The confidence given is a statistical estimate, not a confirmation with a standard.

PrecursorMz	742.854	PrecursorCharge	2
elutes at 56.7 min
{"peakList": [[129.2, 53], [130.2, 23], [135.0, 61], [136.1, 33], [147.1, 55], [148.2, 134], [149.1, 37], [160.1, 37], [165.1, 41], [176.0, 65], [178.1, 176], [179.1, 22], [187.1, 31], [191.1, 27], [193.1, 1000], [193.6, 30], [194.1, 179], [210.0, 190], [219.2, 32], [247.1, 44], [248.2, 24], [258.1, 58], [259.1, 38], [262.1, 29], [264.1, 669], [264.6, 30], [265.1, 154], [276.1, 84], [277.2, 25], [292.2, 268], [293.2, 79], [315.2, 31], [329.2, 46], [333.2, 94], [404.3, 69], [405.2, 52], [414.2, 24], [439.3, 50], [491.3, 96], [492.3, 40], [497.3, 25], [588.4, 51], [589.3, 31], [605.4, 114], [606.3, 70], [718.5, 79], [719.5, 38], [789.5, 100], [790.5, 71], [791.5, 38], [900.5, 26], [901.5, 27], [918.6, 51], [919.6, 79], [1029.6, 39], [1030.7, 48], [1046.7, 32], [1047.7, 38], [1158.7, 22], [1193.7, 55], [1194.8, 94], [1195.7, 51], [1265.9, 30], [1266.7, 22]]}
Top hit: (+57.02)-YAFQEALNSAGEK (70%)
Neutral mass: 1483.693 Da
Ions assigned: {"a1": 193.1, "a2": 264.1, "b2": 292.2, "y6": 605.4, "y8": 789.5, "y5": 491.3, "y3": 333.2, "y2": 276.1, "y7": 718.5, "y4": 404.3, "y2-H2O": 258.1, "y1": 147.1, "y11": 1193.7, "y1-H2O": 129.2, "y9": 918.6, "b3": 439.3, "y5 M+1": 492.3, "y10-NH3": 1029.6, "y7 M+1": 719.5, "y10": 1046.7, "y3-H2O": 315.2, "y9-NH3": 901.5, "y9-H2O": 900.5}

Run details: Digest: trypsin. Fragmentation = HCD. Expect fragment mass errors of up to 0.5 m/z.